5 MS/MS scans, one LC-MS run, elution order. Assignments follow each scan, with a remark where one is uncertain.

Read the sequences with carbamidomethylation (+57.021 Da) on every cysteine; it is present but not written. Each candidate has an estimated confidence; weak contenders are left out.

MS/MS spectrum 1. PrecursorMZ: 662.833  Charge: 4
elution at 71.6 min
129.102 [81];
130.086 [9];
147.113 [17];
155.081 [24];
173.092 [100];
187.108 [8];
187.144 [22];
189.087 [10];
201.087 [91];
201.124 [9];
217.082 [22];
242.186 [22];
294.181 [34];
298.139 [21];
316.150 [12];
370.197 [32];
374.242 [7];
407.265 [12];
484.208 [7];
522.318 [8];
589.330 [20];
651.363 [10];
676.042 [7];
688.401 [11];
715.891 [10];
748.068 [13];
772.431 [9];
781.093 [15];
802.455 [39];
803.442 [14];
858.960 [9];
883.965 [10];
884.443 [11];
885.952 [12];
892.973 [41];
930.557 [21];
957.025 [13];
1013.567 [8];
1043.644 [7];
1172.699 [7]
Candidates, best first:
1. AELAESKCSELEEELKNVTNNLK | probable
Intensity explained: 55%
Taxon: Homo sapiens
Neutral mass: 2647.303 Da
Residues whose order the peaks leave open: A1-E2, L3-E10, T19-N20, N21-L22
Assigned peaks: 173.09 -> a2+ | 201.09 -> b2+ | 129.10 -> y1-H2O+ | 802.46 -> y7+ | 242.19 -> y2-H2O+ | 930.56 -> y8+ | 589.33 -> y5+ | 147.11 -> y1+ | 688.40 -> y6+ | 715.89 -> y12++ | 651.36 -> y11++ | 130.09 -> y1-NH3+ | 772.43 -> y13++ | 522.32 -> y9++ | 374.24 -> y3+ | 1043.64 -> y9+

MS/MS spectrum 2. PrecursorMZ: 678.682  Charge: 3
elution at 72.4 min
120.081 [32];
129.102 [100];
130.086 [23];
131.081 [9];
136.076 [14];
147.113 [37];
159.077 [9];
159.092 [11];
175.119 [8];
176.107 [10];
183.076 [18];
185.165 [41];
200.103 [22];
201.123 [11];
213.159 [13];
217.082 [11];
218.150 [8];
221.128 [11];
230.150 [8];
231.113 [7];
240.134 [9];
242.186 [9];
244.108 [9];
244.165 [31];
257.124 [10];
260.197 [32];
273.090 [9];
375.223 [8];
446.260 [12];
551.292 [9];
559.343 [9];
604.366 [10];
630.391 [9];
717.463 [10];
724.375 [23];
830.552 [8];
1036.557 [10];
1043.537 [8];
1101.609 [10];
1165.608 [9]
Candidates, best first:
1. AQGWQGLKEYDQALADLK | probable
Intensity explained: 47%
Taxon: Homo sapiens
Neutral mass: 2033.024 Da
Residues whose order the peaks leave open: A1-Q2, W4-A13
Assigned peaks: 129.10 -> y1-H2O+ | 147.11 -> y1+ | 260.20 -> y2+ | 130.09 -> y1-NH3+ | 200.10 -> b2+ | 183.08 -> b2-NH3+ | 136.08 -> Imm-Y | 446.26 -> y4+ | 159.09 -> Imm-W | 257.12 -> b3+ | 242.19 -> y2-H2O+ | 559.34 -> y5+ | 375.22 -> y3+

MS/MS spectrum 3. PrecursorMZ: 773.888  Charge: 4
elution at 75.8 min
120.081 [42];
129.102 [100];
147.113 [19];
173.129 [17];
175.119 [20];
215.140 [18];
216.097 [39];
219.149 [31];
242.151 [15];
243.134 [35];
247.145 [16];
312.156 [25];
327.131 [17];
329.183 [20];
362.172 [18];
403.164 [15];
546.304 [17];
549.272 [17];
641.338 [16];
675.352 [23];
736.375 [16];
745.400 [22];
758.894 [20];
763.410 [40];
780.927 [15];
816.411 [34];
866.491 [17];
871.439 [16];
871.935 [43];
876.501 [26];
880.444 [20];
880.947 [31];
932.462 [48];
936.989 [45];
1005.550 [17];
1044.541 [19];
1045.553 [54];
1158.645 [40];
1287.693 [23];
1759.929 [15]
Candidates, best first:
1. LTKDFSALESQLQDTQELLQEEN(+0.98)RQK | uncertain
2. LTKDFSALESQLQDTQELLQEENRQ(+0.98)K | outside chance
The site of the modification is ambiguous.
Taxon: Homo sapiens
Neutral mass: 3091.523 Da
Assigned peaks, assuming the first: 1045.55 -> y8+ | 932.46 -> y7+ | 936.99 -> y15++ | 871.94 -> y14-NH3++ | 120.08 -> Imm-F | 1158.65 -> y9+ | 763.41 -> b7+ | 816.41 -> y13++ | 880.95 -> y14++ isotope | 876.50 -> b8+ | 1287.69 -> y10+ | 675.35 -> y5+ | 745.40 -> b7-H2O+ | 758.89 -> y12++ | 880.44 -> y14++ | 147.11 -> y1+ | 1044.54 -> y17++ | 215.14 -> b2+ | 546.30 -> y4+ | 1005.55 -> b9+ | 871.44 -> y14-H2O++

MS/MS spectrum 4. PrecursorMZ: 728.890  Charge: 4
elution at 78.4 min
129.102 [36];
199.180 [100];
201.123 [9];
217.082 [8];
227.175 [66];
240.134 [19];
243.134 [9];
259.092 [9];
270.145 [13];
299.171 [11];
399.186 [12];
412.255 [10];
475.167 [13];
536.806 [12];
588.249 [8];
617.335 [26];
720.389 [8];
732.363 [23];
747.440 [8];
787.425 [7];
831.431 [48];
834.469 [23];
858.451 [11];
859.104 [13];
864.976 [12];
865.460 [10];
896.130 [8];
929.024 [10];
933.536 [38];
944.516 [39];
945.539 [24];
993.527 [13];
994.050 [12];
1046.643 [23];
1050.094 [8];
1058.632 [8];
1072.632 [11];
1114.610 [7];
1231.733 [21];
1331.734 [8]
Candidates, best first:
1. LLLSEEEIEKGVEIEEKIVDNLQSR | probable
Intensity explained: 51%
Taxon: Homo sapiens
Neutral mass: 2911.531 Da
Residues whose order the peaks leave open: L3-I8, E9-E16, N21-R25
Assigned peaks: 199.18 -> a2+ | 227.18 -> b2+ | 831.43 -> y7+ | 944.52 -> y8+ | 617.34 -> y5+ | 732.36 -> y6+ | 475.17 -> SEEE internal | 993.53 -> y17++ | 536.81 -> y9++ | 201.12 -> LS internal | 243.13 -> EI internal | 259.09 -> EE internal | 217.08 -> SE internal | 896.13 -> y23+++

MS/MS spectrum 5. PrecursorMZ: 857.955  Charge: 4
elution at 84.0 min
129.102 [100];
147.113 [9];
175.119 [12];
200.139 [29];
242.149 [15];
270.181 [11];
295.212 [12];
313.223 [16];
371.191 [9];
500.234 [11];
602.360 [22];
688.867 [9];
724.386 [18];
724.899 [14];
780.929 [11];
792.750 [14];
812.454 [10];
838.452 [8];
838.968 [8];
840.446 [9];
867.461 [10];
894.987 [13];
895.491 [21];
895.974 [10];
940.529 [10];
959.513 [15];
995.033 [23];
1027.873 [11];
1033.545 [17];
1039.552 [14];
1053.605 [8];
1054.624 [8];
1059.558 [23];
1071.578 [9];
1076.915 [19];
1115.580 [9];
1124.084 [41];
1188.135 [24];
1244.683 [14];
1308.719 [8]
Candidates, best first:
1. AKLQEEIQLKEEAENNLAAFRADVDAATLAR at M+1 | probable
Intensity explained: 25%
Taxon: Homo sapiens
Neutral mass: 3427.791 Da (M+1 peak)
Residues whose order the peaks leave open: A1-K2, Q4-I7, Q8-L9, K10-N16, A19-D25, A26-A30
Assigned peaks: 200.14 -> b2+ | 602.36 -> y6+ | 724.39 -> y14++ | 313.22 -> b3+ | 295.21 -> b3-H2O+ | 175.12 -> y1+ | 780.93 -> y15++ | 500.23 -> LQEE internal | 812.45 -> b7+ | 688.87 -> y13++ | 371.19 -> LQE internal | 1053.61 -> b9+

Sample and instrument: This sample is of Homo sapiens origin. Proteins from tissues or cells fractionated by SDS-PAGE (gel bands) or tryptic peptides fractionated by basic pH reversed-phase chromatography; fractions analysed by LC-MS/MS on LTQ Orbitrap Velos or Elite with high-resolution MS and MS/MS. Conditions of this sample: clinical group: histologically normal; time: fetal; material: gut; extract: basic reversed-phase peptide fractionation; method: basic reversed-phase fractionation, LTQ Orbitrap Elite; fraction: 11. Cleavage enzyme: trypsin. Ion dissociation was performed by HCD.